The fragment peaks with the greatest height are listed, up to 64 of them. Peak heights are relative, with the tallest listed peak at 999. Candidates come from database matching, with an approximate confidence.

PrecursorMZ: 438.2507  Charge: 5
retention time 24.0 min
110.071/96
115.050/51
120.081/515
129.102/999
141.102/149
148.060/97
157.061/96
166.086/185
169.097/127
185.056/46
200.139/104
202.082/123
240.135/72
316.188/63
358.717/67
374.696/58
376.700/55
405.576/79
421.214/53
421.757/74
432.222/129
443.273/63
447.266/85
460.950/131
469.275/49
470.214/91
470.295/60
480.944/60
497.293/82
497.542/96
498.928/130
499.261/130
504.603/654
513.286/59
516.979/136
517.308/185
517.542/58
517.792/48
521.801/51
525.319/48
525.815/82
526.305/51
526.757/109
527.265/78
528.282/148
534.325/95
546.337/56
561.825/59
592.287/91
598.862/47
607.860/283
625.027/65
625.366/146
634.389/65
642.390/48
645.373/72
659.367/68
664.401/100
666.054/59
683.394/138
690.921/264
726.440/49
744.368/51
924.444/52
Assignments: 447.266 y4 | 546.337 y5 +V | 683.394 y6 +H | 470.295 y8++ +KK | 534.325 y9++ +Q | 607.860 y10++ +F | 405.576 y10+++ | 664.401 y11++ +L | 443.273 y11+++ | 625.027 y15+++ | 202.082 b2 +SN | 129.102 y1-H2O | 525.319 y9-H2O++ | 525.815 y9-NH3++ | 185.056 b2-NH3 | 110.071 imm(H) | 120.081 imm(F)
Sequence: SNLNRQFLFQKKHVGRSK [very high, 99%]
Modifications: none; Formula: C97H159N33O25; Error: -0.6 ppm; Bonds covered: 9 of 17; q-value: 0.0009; Protein match: SUMO-activating enzyme subunit 2 (UBA2, Q9UBT2); Protein positions: 55-72; Organism: Homo sapiens; Precursor neutral mass: 2186.217 Da; Order not shown by the fragments: S1-N2, N4-F7, G15-K18

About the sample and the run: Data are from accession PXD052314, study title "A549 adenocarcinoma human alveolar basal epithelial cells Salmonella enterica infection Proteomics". Species listed for the study: Escherichia coli and Homo sapiens. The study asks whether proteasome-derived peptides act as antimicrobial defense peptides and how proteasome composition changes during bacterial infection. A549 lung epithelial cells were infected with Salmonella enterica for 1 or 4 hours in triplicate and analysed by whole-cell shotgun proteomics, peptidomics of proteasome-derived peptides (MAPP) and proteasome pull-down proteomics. Sample conditions: strain: A549; material: cells. Proteolytic digestion was not part of the sample preparation. Precursors were fragmented using HCD; instrument: Orbitrap Exploris 480.